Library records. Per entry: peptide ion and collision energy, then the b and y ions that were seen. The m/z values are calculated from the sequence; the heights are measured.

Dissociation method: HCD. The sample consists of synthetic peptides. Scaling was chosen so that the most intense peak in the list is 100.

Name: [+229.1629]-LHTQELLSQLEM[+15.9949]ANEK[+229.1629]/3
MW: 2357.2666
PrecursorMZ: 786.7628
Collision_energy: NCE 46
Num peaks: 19
240.660 12 b2++
291.184 11 b3++
343.254 39 b1+
345.703 2 y4++
355.213 38 b4++
376.276 43 y1+
419.735 100 b5++
476.277 22 b6++
480.313 46 b2+
505.318 17 y2+
532.819 2 b7++
576.335 1 b8++
581.361 23 b3+
619.361 19 y3+
690.398 16 y4+
709.419 18 b4+
838.462 33 b5+
951.546 11 b6+
1064.630 3 b7+

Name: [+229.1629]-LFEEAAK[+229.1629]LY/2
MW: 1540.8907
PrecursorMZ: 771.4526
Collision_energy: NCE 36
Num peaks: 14
343.254 96 b1+
490.323 38 b2+
619.365 43 b3+
624.374 100 b7++
652.423 30 y3+
680.916 46 b8++
723.460 31 y4+
748.408 57 b4+
794.497 32 y5+
819.445 41 b5+
890.482 34 b6+
923.540 21 y6+
1052.583 19 y7+
1199.651 45 y8+

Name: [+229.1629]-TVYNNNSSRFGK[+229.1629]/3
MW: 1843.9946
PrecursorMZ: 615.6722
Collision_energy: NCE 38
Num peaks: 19
331.218 51 b1+
368.737 5 y4++
376.276 24 y1+
412.253 14 y5++
430.286 57 b2+
433.297 78 y2+
455.769 8 y6++
512.790 16 y7++
569.812 8 y8++
580.366 100 y3+
593.350 43 b3+
626.833 22 y9++
633.325 35 b9++
707.393 32 b4+
708.365 62 y10++
735.370 11 b11++
757.899 57 y11++
821.435 32 b5+
935.478 11 b6+

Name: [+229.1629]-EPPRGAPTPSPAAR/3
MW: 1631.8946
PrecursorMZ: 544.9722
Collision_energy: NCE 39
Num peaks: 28
175.119 50 y1+
207.627 2 y4++
246.156 2 y2+
299.669 11 y6++
350.193 2 y7++
355.213 20 b4++
359.213 49 b1+
383.724 5 b5++
398.719 3 y8++
414.246 14 y4+
419.243 9 b6++
456.266 12 b2+
467.769 1 b7++
501.278 6 y5+
518.293 26 b8++
540.799 3 y11++
566.819 2 b9++
589.325 4 y12++
598.331 50 y6+
610.335 41 b10++
637.852 100 y13++
658.862 4 b11++
694.380 31 b12++
699.378 7 y7+
729.899 17 b13++
796.431 23 y8+
867.468 3 y9+
924.490 11 y10+

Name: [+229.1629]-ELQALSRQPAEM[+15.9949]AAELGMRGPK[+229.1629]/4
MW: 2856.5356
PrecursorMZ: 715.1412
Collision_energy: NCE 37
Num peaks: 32
359.213 22 b1+
376.276 46 y1+
409.249 2 y5++
437.760 4 y6++
472.297 11 b2+
473.328 30 y2+
494.302 100 y7++
514.309 47 b7++
530.350 46 y3+
558.823 4 y8++
568.299 5 y14+++
578.338 19 b8++
594.342 15 y9++
600.355 26 b3+
626.864 2 b9++
629.861 28 y10++
662.383 16 b10++
671.393 56 b4+
703.378 9 y11++
726.904 36 b11++
753.403 6 y19+++
767.900 5 y12++
776.738 4 b19+++
784.477 25 b5+
803.418 5 y13++
833.784 5 y21+++
835.940 9 b13++
851.945 14 y14++
871.459 21 b14++
935.980 19 b15++
994.024 12 y16++
1241.641 7 b21++

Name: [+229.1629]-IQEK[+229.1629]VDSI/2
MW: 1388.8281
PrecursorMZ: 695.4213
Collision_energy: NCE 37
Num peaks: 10
343.254 18 b1+
471.313 8 b2+
479.310 11 b4++
528.845 9 b5++
586.358 100 b6++
600.355 9 b3+
629.874 9 b7++
790.487 6 y5+
919.530 4 y6+
1047.588 10 y7+

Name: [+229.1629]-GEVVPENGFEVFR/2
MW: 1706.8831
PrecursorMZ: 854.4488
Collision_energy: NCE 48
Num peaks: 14
175.119 31 y1+
287.192 21 b1+
322.187 7 y2+
416.234 100 b2+
421.256 9 y3+
499.241 1 y8++
515.303 50 b3+
550.298 2 y4+
614.371 29 b4+
754.388 2 y6+
840.466 2 b6+
868.431 3 y7+
1011.531 1 b8+
1094.526 3 y9+

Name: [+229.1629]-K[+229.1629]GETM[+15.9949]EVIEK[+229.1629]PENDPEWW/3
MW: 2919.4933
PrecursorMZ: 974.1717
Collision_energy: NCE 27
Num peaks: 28
205.097 8 y1+
387.250 5 b3++
391.176 34 y2+
437.774 3 b4++
511.291 4 b5++
575.813 21 b6++
587.428 4 b1+
617.272 39 y4+
625.347 34 b7++
681.889 29 b8++
715.351 1 y9++
732.299 3 y5+
746.410 23 b9++
773.492 3 b3+
846.342 1 y6+
925.039 100 b10++
1038.087 8 b12++
1072.437 29 y8+
1095.108 8 b13++
1152.622 49 b14++
1249.686 3 b7+
1265.669 29 b16++
1358.709 4 b17++
1362.770 3 b8+
1429.695 3 y9+
1491.813 1 b9+
1558.738 3 y10+
1671.822 1 y11+

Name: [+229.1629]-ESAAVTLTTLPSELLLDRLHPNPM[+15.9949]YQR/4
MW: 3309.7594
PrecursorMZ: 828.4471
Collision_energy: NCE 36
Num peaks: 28
175.119 14 y1+
355.668 2 y5++
359.213 5 b1+
446.245 5 b2+
461.216 5 y7++
466.241 2 y3+
517.282 16 b3+
588.319 77 b4+
664.338 16 y10++
687.387 95 b5+
699.030 9 y17+++
710.329 11 y5+
778.394 2 y12++
788.435 100 b6+
834.936 5 y13++
891.478 7 y14++
901.519 25 b7+
921.425 9 y7+
955.999 5 y15++
999.515 9 y16++
1002.567 14 b8+
1048.041 82 y17++
1070.607 2 b18++
1103.615 7 b9+
1104.583 11 y18++
1155.107 9 y19++
1205.631 9 y20++
1216.699 2 b10+

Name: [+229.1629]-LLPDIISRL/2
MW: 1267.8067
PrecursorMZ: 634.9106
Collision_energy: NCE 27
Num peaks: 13
288.203 2 y2+
343.254 57 b1+
375.235 4 y3+
456.338 61 b2+
488.319 6 y4+
569.363 51 b8++
601.403 100 y5+
668.418 93 b4+
781.502 12 b5+
813.483 31 y7+
894.586 8 b6+
926.567 17 y8+
981.618 3 b7+

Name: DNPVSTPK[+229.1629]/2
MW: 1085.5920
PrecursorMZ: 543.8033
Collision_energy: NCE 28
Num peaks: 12
230.077 19 b2+
327.130 22 b3+
376.276 7 y1+
426.198 24 b4+
429.268 62 y6++
473.328 100 y2+
513.230 4 b5+
574.376 23 y3+
614.278 2 b6+
661.408 71 y4+
760.477 8 y5+
857.529 3 y6+

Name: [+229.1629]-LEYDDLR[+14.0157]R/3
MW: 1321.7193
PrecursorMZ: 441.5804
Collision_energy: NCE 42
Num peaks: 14
173.121 10 y2++
175.119 75 y1+
229.664 100 y3++
287.177 19 y4++
343.254 32 b1+
344.690 1 y5++
345.236 6 y2+
426.222 7 y6++
458.320 3 y3+
472.297 42 b2+
490.743 4 y7++
635.360 6 b3+
750.387 13 b4+
865.414 11 b5+

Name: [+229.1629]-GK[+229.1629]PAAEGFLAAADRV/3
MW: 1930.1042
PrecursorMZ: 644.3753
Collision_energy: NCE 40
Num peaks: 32
118.086 2 y1+
274.187 74 y2+
287.192 11 b1+
322.728 25 b2++
371.255 4 b3++
389.214 6 y3+
406.773 35 b4++
442.292 26 b5++
460.251 8 y4+
506.813 45 b6++
531.289 17 y5+
535.324 76 b7++
602.326 29 y6+
608.858 100 b8++
665.400 50 b9++
700.919 34 b10++
715.410 15 y7+
736.437 11 b11++
771.956 2 b12++
812.539 2 b4+
822.967 3 y14++
829.469 14 b13++
862.478 4 y8+
883.577 2 b5+
919.500 21 y9+
1012.619 2 b6+
1048.542 6 y10+
1069.641 3 b7+
1119.579 5 y11+
1190.616 5 y12+
1216.709 3 b8+
1287.669 25 y13+

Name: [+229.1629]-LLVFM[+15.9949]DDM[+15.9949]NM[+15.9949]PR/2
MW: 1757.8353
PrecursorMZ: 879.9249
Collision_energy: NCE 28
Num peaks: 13
272.172 29 y2+
343.254 100 b1+
456.338 93 b2+
555.407 93 b3+
680.285 36 y5+
702.475 29 b4+
795.312 36 y6+
849.511 7 b5+
964.538 29 b6+
1079.564 29 b7+
1204.443 7 y9+
1303.512 7 y10+
1416.596 7 y11+